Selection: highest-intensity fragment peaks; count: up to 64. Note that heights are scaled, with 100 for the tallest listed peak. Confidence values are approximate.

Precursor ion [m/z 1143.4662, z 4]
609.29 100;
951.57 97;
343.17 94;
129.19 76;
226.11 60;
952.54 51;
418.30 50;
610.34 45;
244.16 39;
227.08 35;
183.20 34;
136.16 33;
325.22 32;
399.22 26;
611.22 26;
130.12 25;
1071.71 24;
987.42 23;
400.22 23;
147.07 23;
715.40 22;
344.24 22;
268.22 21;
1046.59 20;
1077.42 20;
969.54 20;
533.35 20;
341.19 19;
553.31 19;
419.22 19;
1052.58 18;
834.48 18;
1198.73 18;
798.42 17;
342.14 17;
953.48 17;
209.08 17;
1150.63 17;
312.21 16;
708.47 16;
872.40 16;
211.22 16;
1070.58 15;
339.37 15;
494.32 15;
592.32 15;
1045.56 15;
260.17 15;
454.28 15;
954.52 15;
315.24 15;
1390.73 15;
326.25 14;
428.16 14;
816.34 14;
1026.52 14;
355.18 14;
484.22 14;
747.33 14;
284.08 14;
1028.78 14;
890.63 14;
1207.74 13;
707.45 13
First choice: unidentified
Precursor neutral mass: 4569.836 Da

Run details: Source organism: Mus musculus. Acquisition instrument: Orbitrap Fusion Lumos. Fragments were measured at unit resolution, so match them within 0.5 m/z.